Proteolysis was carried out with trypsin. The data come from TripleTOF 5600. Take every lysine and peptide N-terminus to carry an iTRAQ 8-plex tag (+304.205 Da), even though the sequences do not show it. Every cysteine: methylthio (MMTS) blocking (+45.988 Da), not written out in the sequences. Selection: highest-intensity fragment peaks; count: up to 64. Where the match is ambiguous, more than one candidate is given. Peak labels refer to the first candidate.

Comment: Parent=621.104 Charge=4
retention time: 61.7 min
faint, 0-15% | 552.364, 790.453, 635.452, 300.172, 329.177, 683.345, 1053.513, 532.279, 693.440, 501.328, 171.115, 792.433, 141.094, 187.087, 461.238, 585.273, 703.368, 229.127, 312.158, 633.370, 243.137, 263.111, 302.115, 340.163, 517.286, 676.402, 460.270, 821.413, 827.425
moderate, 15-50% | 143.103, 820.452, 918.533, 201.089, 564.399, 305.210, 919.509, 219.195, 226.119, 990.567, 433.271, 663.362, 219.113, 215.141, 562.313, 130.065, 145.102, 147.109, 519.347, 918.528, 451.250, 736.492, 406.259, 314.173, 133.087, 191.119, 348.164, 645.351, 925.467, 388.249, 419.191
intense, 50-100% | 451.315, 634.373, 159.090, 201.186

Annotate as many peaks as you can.
- 451.315: y1
- 634.373: b3
- 159.090: imm(W)
- 820.452: b4
- 918.533: y5
- 919.509: b5
- 990.567: b6
- 519.347: b2
- 451.250: y5-NH3(2+)
- 406.259: b1
- 314.173: int(AEI)
- 419.191: int(AFAE)
- 501.328: b2-H2O
- 461.238: int(FAEI)
- 340.163: int(PQN)
- 676.402: y3-NH3

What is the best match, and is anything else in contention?
TIDWVAFAEIIPQNQK
Probability correct: 99%
Alternatives: none

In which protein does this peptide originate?
ATP synthase peripheral stalk subunit d, mitochondrial (ATP5PD, O75947), residues 10 to 25.

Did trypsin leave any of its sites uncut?
It has none.

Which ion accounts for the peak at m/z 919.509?
At m/z 919.509: b5, corresponding to the first 5 residues (TIDWV), charge 1+.